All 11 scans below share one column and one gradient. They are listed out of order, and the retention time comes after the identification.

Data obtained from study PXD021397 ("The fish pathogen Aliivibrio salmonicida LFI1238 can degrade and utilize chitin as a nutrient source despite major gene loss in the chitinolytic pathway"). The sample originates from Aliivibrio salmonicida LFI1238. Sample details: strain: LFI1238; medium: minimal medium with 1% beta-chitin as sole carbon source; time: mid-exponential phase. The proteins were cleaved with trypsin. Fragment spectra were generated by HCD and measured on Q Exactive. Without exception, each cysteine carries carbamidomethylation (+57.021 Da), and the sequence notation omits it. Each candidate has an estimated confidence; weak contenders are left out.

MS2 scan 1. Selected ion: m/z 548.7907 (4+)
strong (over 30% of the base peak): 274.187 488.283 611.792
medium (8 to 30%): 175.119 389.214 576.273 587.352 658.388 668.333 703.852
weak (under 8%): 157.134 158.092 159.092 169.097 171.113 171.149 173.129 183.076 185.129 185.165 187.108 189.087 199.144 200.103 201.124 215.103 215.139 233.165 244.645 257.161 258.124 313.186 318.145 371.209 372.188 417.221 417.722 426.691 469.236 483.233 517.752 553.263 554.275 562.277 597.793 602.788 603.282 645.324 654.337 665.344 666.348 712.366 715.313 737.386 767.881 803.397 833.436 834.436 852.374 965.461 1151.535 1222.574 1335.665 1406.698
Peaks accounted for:
157.134: AI-CO internal
158.092: y1-NH3
159.092: Imm-W
171.113: AV internal
171.149: VV-CO internal
175.119: y1
185.129: AI internal
187.108: VD-CO internal
189.087: b2
199.144: VV internal
200.103: AQ internal
215.103: VD internal
244.645: y4^2
257.161: y2-NH3
258.124: WA internal
274.187: y2
313.186: IAQ internal
318.145: b3-H2O
371.209: IWA internal
372.188: y3-NH3
389.214: y3
426.691: b7^2
483.233: b8^2
488.283: y4
576.273: b9^2
587.352: y5
602.788: b10-H2O^2
603.282: b10-NH3^2
611.792: b10^2
658.388: y6
668.333: b11^2
703.852: b12^2
715.313: b6
767.881: b13^2
803.397: b14^2
852.374: b7
965.461: b8
1151.535: b9
1222.574: b10
1335.665: b11
1406.698: b12
Proposed peptide: STFNQHHIWAIAQAVVDVR (almost certain)
RT (min): 39.8

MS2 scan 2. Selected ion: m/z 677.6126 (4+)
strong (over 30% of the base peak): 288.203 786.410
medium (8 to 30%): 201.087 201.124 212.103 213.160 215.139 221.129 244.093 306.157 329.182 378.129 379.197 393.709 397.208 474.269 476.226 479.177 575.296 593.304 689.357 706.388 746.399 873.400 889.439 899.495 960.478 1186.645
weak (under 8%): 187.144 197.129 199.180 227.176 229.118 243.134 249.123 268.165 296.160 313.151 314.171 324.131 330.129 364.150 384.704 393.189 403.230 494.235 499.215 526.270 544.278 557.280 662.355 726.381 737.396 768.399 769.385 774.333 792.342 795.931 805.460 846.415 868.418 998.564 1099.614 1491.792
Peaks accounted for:
187.144: LT-CO internal
197.129: VP internal
199.180: LL-CO internal
201.087: b2
201.124: TV internal
212.103: PN internal
213.160: VL internal
215.139: LT internal
221.129: TF-CO internal
227.176: LL internal
229.118: DI internal
249.123: TF internal
268.165: VPA internal
288.203: y2
296.160: b3-H2O
306.157: PAH internal
313.151: PNT internal
314.171: b3
330.129: DDV internal
364.150: TFD internal
378.129: FDD internal
384.704: y7-H2O^2
393.189: PAHS internal
393.709: y7^2
397.208: b4-H2O
403.230: y3
474.269: y4
479.177: TFDD internal
494.235: PAHST internal
499.215: PNTAD internal
544.278: b5-H2O
593.304: PAHSTV internal
662.355: y12^2
689.357: y6
737.396: y14-H2O^2
746.399: y14^2
768.399: y7-H2O
769.385: y7-NH3
774.333: b7-H2O
786.410: y7
792.342: b7
795.931: y15^2
873.400: b8-H2O
899.495: y8
998.564: y9
1099.614: y10
1186.645: y11
1491.792: y14
Proposed peptide: EALTFDDVLLVPAHSTVLPNTADIR (almost certain)
RT (min): 54.0

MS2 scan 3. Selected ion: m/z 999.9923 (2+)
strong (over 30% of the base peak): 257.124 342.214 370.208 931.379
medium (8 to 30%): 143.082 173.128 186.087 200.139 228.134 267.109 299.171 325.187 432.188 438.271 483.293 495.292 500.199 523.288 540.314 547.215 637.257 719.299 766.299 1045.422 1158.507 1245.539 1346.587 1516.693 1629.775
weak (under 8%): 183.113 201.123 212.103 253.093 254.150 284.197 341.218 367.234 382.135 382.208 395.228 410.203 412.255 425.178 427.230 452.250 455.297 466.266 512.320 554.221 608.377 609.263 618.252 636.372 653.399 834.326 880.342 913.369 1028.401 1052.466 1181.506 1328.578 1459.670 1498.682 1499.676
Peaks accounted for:
143.082: b2
173.128: SL-CO internal
183.113: SL-H2O internal
186.087: AN internal
200.139: NI-CO internal
201.123: SL internal
212.103: NP internal
228.134: NI internal
253.093: DH internal
257.124: b3
267.109: HE internal
284.197: IIG internal
299.171: ANI internal
325.187: LNP internal
341.218: NII internal
342.214: a4
370.208: b4
382.135: DHE internal
412.255: ANII internal
425.178: TADH internal
432.188: y3
455.297: a5
466.266: b5-NH3
483.293: b5
500.199: PDTAD internal
512.320: a6
523.288: b6-NH3
540.314: b6
547.215: y4
618.252: y5
636.372: b7-NH3
637.257: PDTADH internal
653.399: b7
719.299: y6
834.326: y7
913.369: y8-H2O
931.379: y8
1028.401: y9-NH3
1045.422: y9
1158.507: y10
1245.539: y11
1328.578: y12-H2O
1346.587: y12
1459.670: y13
1498.682: y14-H2O
1499.676: y14-NH3
1516.693: y14
1629.775: y15
Proposed peptide: AANIIGITSLNPDTADHEF (almost certain)
RT (min): 48.5

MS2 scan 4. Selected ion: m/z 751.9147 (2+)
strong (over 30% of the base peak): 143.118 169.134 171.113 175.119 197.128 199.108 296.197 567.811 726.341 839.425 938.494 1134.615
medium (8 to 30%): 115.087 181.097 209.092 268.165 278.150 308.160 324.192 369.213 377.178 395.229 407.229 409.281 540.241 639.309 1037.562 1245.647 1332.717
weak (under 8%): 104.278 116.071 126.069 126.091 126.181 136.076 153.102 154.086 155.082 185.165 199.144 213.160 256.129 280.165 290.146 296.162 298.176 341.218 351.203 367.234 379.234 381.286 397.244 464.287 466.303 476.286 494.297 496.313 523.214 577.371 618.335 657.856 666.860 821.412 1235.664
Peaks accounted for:
136.076: Imm-Y
143.118: a2
153.102: b2-H2O
169.134: PV-CO internal
171.113: b2
175.119: y1
181.097: PT-H2O internal
185.165: VI-CO internal
197.128: PV internal
199.108: PT internal
199.144: VV internal
213.160: VI internal
268.165: b3
278.150: PTP-H2O internal
280.165: TPV-H2O internal
290.146: y2
296.162: PTP internal
296.197: PVV internal
298.176: TPV internal
341.218: a4
351.203: b4-H2O
369.213: b4
377.178: y3
395.229: PTPV internal
397.244: TPVV internal
409.281: PVVI internal
494.297: PTPVV internal
496.313: PVVIS internal
523.214: y4-NH3
540.241: y4
567.811: y10^2
618.335: y11^2
639.309: y5
657.856: y12-H2O^2
666.860: y12^2
726.341: y6
821.412: y7-H2O
839.425: y7
938.494: y8
1037.562: y9
1134.615: y10
1235.664: y11
1332.717: y12
Proposed peptide: GLPTPVVISVYSDR (almost certain)
RT (min): 42.5

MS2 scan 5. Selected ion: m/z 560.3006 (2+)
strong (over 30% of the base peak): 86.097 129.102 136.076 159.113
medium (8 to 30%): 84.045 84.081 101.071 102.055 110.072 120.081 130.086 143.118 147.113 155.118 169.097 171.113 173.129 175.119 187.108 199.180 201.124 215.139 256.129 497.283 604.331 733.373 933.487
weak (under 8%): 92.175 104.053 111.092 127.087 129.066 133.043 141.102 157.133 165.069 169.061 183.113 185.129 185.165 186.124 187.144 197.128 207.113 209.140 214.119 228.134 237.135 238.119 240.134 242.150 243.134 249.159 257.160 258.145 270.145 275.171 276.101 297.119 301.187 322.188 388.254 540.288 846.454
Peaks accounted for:
84.045: Imm-E-H2O
84.081: Imm-K-NH3
86.097: Imm-L/I
101.071: Imm-Q
102.055: Imm-E
129.102: y1-H2O
130.086: y1-NH3
147.113: y1
159.113: a2
169.097: b2-H2O
187.108: b2
256.129: b3-H2O
257.160: y2-H2O
258.145: y2-NH3
275.171: y2
388.254: y3
604.331: y5
733.373: y6
846.454: y7
933.487: y8
Proposed peptide: VSSLESELQK (almost certain)
RT (min): 20.6

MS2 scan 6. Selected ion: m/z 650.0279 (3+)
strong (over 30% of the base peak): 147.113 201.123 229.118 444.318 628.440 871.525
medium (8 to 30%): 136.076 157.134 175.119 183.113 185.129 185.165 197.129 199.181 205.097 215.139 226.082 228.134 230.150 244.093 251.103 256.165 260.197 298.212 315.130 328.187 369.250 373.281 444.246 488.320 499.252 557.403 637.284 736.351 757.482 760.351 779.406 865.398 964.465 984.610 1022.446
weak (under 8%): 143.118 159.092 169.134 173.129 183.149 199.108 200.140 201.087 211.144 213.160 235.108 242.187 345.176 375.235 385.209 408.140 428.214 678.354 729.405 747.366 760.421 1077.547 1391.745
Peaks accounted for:
136.076: Imm-Y
147.113: y1
157.134: AI-CO internal
185.129: AI internal
200.140: IN-CO internal
201.087: EA internal
201.123: a2
226.082: NE-H2O internal
228.134: IN internal
229.118: b2
230.150: TK internal
242.187: y2-H2O
244.093: NE internal
256.165: AIA internal
260.197: y2
298.212: IAL internal
315.130: NEA internal
328.187: b3
345.176: TKD internal
369.250: AIAL internal
373.281: y3
385.209: EAIA internal
408.140: DYE internal
428.214: INEA internal
444.246: VTKD internal
444.318: y4
557.403: y5
628.440: y6
757.482: y7
760.421: y13^2
871.525: y8
964.465: b8
984.610: y9
1077.547: b9
1391.745: y12
Proposed peptide: VEVTKDYEINEAIALLK (almost certain)
RT (min): 44.4

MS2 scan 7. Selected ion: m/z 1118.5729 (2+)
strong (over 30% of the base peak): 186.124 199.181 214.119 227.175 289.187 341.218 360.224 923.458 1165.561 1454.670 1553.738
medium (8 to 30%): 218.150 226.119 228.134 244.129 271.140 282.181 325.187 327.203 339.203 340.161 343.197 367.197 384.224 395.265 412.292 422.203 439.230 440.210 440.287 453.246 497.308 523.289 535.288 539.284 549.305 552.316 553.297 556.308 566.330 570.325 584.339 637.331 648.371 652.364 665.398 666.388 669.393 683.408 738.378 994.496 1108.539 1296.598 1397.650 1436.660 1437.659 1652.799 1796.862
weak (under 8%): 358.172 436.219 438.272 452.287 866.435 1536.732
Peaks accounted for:
186.124: NV-CO internal
199.181: a2
214.119: NV internal
218.150: y2
226.119: VGS-H2O internal
227.175: b2
228.134: IN internal
244.129: VGS internal
271.140: NVG internal
289.187: y3
327.203: INV internal
341.218: b3
343.197: y4-NH3
358.172: NVGS internal
360.224: y4
384.224: INVG internal
412.292: a4
440.287: b4
497.308: b5
523.289: y5
566.330: b6-H2O
584.339: b6
637.331: y6
665.398: b7-H2O
666.388: b7-NH3
683.408: b7
738.378: y7
866.435: y8
923.458: y9
994.496: y10
1108.539: y11
1165.561: y12
1296.598: y13
1397.650: y14
1436.660: y15-H2O
1437.659: y15-H2O+i
1454.670: y15
1553.738: y16
1652.799: y17
1796.862: y19
Proposed peptide: IINVGSVVGTMGNAGQTNYAAAK (almost certain)
RT (min): 38.9

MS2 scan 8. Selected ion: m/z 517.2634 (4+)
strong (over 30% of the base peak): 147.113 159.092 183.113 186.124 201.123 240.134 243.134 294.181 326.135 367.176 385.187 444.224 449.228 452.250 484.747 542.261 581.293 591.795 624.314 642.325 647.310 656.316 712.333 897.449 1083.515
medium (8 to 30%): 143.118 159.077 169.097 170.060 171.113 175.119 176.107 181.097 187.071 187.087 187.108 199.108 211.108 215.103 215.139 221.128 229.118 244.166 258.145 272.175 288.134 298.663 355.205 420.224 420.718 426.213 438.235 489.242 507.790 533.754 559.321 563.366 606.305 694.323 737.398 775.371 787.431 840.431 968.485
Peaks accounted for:
147.113: y1
159.077: GT internal
159.092: Imm-W
169.097: b3-H2O^2
171.113: PT-CO internal
181.097: PT-H2O internal
186.124: GK internal
187.071: DA internal
187.108: VD-CO internal
199.108: PT internal
201.123: EV-CO internal
211.108: EV-H2O internal
215.103: VD internal
215.139: IE-CO internal
229.118: EV internal
240.134: b2-H2O
243.134: IE internal
258.145: b2
288.134: TW internal
294.181: y2
367.176: PTW-H2O internal
385.187: PTW internal
420.718: y7^2
438.235: b4-H2O
449.228: y8^2
452.250: y4
484.747: y9^2
542.261: y10^2
581.293: y5
591.795: y11^2
624.314: b5-H2O
642.325: b5
647.310: y12-H2O^2
656.316: y12^2
694.323: y6-H2O
712.333: y6
737.398: b6-H2O
840.431: y7
897.449: y8
968.485: y9
1083.515: y10
Proposed peptide: EKPTWIEVDAGKMEGTFK (almost certain)
RT (min): 32.3

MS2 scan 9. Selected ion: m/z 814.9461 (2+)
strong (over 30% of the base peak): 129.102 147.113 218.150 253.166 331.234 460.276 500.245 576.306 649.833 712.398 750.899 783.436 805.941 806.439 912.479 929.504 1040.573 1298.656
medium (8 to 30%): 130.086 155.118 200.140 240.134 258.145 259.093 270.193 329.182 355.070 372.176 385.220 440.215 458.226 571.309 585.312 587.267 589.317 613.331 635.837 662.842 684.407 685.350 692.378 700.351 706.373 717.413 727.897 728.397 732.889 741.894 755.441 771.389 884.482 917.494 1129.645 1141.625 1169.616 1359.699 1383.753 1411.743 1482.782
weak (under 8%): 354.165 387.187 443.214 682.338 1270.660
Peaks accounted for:
129.102: y1-H2O
130.086: y1-NH3
147.113: y1
200.140: y2-H2O
218.150: y2
240.134: EK-H2O internal
253.166: b2-NH3
258.145: EK internal
259.093: EE internal
270.193: b2
329.182: AEK internal
331.234: y3
354.165: EEL-H2O internal
372.176: EEL internal
385.220: b3
387.187: EKE internal
443.214: DDLV internal
458.226: AEKE internal
460.276: y4
500.245: b4
571.309: y5-H2O
576.306: b10-H2O^2
585.312: b10^2
589.317: y5
613.331: b5
649.833: b11^2
684.407: a6
706.373: b12^2
712.398: b6
717.413: y6
732.889: b13-H2O^2
741.894: b13^2
755.441: a7
783.436: b7
805.941: precursor-H2O^2
806.439: precursor-NH3^2
884.482: a8
912.479: b8
917.494: y8
1040.573: b9
1129.645: y10
1141.625: a10
1169.616: b10
1270.660: a11
1298.656: b11
1359.699: y12
1383.753: a12
1411.743: b12
1482.782: b13
Proposed peptide: IRDDLVAEKEELAK (almost certain)
RT (min): 17.8

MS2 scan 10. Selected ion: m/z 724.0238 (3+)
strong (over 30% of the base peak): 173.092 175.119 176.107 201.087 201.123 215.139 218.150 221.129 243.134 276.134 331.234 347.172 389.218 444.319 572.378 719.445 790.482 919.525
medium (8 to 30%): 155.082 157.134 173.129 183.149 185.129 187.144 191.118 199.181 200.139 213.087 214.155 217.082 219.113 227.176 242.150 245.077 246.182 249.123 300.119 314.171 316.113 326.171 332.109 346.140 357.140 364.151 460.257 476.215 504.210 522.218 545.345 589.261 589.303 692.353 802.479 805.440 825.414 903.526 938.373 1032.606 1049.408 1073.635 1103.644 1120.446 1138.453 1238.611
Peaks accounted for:
157.134: AL-CO internal
173.092: a2
185.129: AL internal
191.118: AF-CO internal
199.181: IL-CO internal
200.139: y2-H2O
201.087: b2
201.123: y2-NH3
214.155: QI-CO internal
215.139: LE-CO internal
217.082: TD internal
218.150: y2
219.113: AF internal
227.176: IL internal
242.150: QI internal
243.134: LE internal
245.077: DE internal
276.134: FQ internal
314.171: EAL internal
316.113: DEA internal
331.234: y3
332.109: TDD internal
346.140: b3-H2O
347.172: AFQ internal
364.151: b3
389.218: FQI internal
444.319: y4
460.257: AFQI internal
476.215: EAFQ internal
572.378: y5
589.261: b6-H2O
719.445: y6
790.482: y7
919.525: y8
938.373: b9
1032.606: y9
1049.408: b10-H2O
1103.644: y10
1120.446: b11-H2O
1138.453: b11
Proposed peptide: AEYGSVTDDEALEAFQILAK (almost certain)
RT (min): 58.3

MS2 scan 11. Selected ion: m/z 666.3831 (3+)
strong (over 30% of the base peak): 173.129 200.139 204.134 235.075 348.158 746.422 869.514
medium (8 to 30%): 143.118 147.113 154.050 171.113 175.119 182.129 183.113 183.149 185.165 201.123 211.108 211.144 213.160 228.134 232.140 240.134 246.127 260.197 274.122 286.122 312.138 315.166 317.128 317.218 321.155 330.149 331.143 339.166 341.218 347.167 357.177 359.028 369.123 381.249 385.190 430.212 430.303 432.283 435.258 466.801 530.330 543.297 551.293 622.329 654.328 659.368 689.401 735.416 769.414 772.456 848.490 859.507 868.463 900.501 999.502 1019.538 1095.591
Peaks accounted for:
147.113: y1
200.139: a2
204.134: y2
211.108: b2-NH3
228.134: b2
317.128: GMQ internal
317.218: y3
331.143: GIC internal
339.166: b3-H2O
357.177: b3
381.249: PLLG internal
430.212: LGMQ internal
430.303: y4
689.401: y6
746.422: y7
848.490: b8-NH3
859.507: y8
1019.538: y9
Proposed peptide: QVEKPLLGICLGMQLLGK (almost certain)
RT (min): 49.8